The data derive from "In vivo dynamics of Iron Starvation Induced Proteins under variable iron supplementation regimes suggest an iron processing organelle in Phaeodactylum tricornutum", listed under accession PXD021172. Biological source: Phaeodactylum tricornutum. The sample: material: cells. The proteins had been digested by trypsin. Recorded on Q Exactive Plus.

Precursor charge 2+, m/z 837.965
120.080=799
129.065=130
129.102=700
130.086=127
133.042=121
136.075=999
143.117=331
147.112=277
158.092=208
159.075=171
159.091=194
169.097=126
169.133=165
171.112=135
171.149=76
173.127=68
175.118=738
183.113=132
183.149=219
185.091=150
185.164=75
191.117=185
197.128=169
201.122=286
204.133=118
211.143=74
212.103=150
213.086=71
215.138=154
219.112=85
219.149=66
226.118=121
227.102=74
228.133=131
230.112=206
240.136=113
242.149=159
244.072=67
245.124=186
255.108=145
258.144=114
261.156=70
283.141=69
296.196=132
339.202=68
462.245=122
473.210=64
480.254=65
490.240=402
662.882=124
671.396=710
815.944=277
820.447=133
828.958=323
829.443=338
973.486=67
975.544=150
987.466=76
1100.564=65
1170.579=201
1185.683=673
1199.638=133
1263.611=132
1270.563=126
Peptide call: AFDRPITE[Carbamidomethyl]LVTLSR (70%)
Explained peaks: y1 (175.12), y8 (975.54), y10 (1185.68), y11++ (671.40), b2 (219.11), b4 (490.24), b9 (1100.56), b10 (1199.64), y1-NH3 (158.09), y2-NH3 (245.12), y11-NH3++ (662.88), b4-NH3 (473.21), a2 (191.12), a4 (462.25), parent-H2O++ (828.96), parent-NH3++ (829.44), Imm-F (120.08)